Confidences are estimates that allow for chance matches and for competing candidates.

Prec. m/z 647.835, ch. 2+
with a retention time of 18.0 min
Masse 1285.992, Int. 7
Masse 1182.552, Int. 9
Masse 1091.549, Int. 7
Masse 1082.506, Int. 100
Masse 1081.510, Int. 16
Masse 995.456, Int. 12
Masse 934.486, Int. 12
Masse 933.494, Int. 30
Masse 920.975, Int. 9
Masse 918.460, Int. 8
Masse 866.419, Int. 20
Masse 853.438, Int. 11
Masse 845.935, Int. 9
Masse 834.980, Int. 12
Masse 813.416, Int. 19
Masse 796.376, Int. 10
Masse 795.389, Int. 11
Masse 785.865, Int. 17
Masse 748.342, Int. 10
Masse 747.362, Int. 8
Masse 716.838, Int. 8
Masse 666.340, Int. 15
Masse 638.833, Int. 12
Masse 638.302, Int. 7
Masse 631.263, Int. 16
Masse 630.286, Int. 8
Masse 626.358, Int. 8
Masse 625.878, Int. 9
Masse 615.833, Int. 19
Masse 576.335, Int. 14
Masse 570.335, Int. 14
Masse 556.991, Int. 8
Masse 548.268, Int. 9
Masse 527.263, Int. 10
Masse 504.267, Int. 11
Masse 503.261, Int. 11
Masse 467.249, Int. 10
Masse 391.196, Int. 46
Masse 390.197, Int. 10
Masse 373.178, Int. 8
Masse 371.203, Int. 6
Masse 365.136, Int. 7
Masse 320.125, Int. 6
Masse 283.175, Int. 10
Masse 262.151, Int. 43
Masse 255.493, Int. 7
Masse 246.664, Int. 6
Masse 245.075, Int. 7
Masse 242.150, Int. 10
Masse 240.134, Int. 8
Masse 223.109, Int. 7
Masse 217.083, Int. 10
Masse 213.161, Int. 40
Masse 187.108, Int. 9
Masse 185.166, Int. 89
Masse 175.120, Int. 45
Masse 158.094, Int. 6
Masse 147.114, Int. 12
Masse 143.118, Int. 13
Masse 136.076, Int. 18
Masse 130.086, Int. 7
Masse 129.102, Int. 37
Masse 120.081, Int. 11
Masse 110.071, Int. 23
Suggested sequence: IVSEAEYLNEK
Reliability: almost certain
Other candidates: none
Modified residues: none
Elemental formula: C57H91N13O21
Monoisotopic mass: 1293.6452 Da
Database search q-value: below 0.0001
Source protein: Transaldolase (DEACI_0758, A0A8S0W1Y0)
Position in protein: 68-78
Precursor neutral mass: 1293.655 Da
Order not fixed by the main ion series: I1-V2, Y7-L8, N9-E10
Fragment annotation:
y1-H2O 129.10
y1-NH3 130.09
imm(Y) 136.08
y1 147.11
a2 185.17
b2 213.16
y3-NH3 373.18
y3 390.20
int YLN 391.20
parent-H2O++ 638.83
y5 666.34
y6 795.39
y7 866.42
y8 995.46
y9 1082.51

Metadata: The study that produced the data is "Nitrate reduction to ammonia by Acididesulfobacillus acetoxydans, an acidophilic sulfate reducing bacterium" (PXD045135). Sample from Acididesulfobacillus acetoxydans. Conditions of this sample: strain: DSM 29876; material: cells; medium: anoxic basal medium with glycerol and yeast extract; time: mid-exponential phase; treatment: nitrate as electron acceptor (20 mM nitrate). Proteins were cut into peptides with trypsin. Instrument = Orbitrap Exploris 480; fragmentation = HCD.